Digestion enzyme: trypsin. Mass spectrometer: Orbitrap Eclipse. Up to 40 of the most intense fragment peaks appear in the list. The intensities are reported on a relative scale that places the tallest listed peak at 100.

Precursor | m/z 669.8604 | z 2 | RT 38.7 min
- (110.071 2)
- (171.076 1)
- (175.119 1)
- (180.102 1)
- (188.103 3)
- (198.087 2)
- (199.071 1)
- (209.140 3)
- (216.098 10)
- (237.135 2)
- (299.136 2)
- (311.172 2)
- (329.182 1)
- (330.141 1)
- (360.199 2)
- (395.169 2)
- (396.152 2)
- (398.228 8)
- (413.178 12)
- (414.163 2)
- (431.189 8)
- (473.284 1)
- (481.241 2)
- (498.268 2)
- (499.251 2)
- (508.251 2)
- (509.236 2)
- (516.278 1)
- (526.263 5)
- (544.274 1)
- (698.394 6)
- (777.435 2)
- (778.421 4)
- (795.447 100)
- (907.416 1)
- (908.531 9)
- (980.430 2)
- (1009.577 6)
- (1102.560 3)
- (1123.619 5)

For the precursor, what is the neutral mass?
1337.706 Da, calculated as (m/z − 1.00728) × 2.

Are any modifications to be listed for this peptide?
None.

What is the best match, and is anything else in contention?
NTNTLPPQLGQR (secure)

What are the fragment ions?
175.119 y1+, 360.199 y3+, 473.284 y4+, 698.394 y6+, 795.447 y7+, 398.228 y7++, 908.531 y8+, 1009.577 y9+, 1123.619 y10+, 216.098 b2+, 330.141 b3+, 431.189 b4+, 544.274 b5+, 778.421 y7-NH3+, 198.087 b2-H2O+, 199.071 b2-NH3+, 413.178 b4-H2O+, 414.163 b4-NH3+, 526.263 b5-H2O+, 188.103 a2+, 516.278 a5+, 311.172 internal NTL-H2O, 329.182 internal NTL

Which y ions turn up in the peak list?
y1, y3, y4, y6, y7, y8, y9 and y10.

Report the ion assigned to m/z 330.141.
At m/z 330.141 the ion is b3+, which denotes the first 3 residues (NTN), charge 1+.